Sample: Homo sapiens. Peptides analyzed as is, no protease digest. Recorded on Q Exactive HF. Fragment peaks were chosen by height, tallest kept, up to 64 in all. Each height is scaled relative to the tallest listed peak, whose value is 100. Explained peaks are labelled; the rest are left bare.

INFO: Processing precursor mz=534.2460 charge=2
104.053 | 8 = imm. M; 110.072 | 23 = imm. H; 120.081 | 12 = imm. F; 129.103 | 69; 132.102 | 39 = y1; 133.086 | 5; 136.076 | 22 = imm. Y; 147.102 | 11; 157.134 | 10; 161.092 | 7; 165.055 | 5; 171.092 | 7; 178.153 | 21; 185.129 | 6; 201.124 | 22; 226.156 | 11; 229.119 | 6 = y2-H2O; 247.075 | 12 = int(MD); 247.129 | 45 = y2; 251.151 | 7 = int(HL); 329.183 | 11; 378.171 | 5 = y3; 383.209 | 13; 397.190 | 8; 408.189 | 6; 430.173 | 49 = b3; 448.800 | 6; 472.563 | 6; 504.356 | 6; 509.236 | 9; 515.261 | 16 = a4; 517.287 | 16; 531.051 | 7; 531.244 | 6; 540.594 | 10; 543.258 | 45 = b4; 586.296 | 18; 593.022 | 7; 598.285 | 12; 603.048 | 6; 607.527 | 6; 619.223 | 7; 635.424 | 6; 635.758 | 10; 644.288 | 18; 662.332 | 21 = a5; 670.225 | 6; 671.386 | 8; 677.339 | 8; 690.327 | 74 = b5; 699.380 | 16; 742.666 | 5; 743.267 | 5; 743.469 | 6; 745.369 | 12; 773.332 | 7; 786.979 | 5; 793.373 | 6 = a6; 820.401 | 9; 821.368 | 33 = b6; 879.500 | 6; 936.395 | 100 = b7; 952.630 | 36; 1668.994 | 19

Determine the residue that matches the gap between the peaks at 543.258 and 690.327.
The gap amounts to 147.069; the matching residue is phenylalanine (F) at residue mass 147.068.

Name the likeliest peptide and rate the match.
YEHLFMDI
Conf.: very high, 98%
Runners-up: none in contention

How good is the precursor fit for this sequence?
Calc. m/z 534.2470, error -1.8 ppm.

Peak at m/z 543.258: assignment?
Peak m/z 543.258 -> b4: the first 4 residues (YEHL), charge 1+.

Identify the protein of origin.
E3 ubiquitin-protein ligase RNF213 (RNF213, Q63HN8), residues 4987 to 4994.